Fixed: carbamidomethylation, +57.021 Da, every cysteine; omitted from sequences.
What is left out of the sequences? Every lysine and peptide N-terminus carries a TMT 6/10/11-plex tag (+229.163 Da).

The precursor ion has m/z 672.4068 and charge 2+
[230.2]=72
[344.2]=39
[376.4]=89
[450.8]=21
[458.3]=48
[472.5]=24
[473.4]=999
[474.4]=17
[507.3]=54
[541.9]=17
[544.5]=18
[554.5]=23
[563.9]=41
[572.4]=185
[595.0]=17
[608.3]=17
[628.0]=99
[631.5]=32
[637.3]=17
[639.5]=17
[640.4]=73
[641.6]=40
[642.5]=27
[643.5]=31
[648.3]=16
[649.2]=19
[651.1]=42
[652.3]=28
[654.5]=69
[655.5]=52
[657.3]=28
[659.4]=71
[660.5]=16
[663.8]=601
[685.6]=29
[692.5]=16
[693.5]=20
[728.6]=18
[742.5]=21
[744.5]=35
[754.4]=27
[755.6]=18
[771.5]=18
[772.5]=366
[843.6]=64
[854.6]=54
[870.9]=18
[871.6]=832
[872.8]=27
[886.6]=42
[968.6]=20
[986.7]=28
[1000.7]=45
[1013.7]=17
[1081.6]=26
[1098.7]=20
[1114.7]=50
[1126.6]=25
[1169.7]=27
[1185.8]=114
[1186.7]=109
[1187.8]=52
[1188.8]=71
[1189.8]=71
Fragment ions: 376.4: y1 +K | 473.4: y2 +P | 685.6: y4 +LV | 886.6: y6 +NS | 1000.7: y7 +N | 344.2: b1 +N | 458.3: b2 +N | 659.4: b4 +NS | 871.6: b6 +LV | 968.6: b7 +P | 754.4: b5-H2O | 854.6: b6-NH3 | 631.5: a4 | 744.5: a5 | 843.6: a6 | 572.4: y3 or b3 | 772.5: y5 or b5 | 663.8: precursor-H2O^2 | 474.4: y2 iso1 | 660.5: b4 iso1 | 872.8: b6 iso1
Possible identities:
#1 NNNSLVPK (99%)
PTMs: only the fixed ones; Chemical formula: C53[13C]8H104N14[15N]2O17; Theoretical neutral mass: 1342.7974 Da; Precursor error: +1.2 ppm; Backbone bonds with an ion: 5 of 7; Protein match: Tyrosine-protein kinase ITK/TSK (ITK, Q08881); Residues: 112-119; Neutral mass: 1342.799 Da; Residues the ladder does not order: N3-S4, L5-V6

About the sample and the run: The sample was prepared from Homo sapiens. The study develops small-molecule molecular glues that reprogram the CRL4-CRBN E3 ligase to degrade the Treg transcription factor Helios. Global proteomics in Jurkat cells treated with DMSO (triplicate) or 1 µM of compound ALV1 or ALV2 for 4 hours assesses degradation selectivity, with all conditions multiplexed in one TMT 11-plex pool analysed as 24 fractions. Conditions of this sample: run type: fraction series; strain: Jurkat; material: cells; health: T-cell acute lymphoblastic leukemia cell line; time: 4 hours; tmt channels: vehicle (DMSO) x3, ALV1 1 µM, ALV2 1 µM; fraction: 21. The enzyme used for digestion was trypsin. Mass spectrometer Orbitrap Fusion Lumos, fragmentation CID. Fragment tolerance: 0.5 m/z.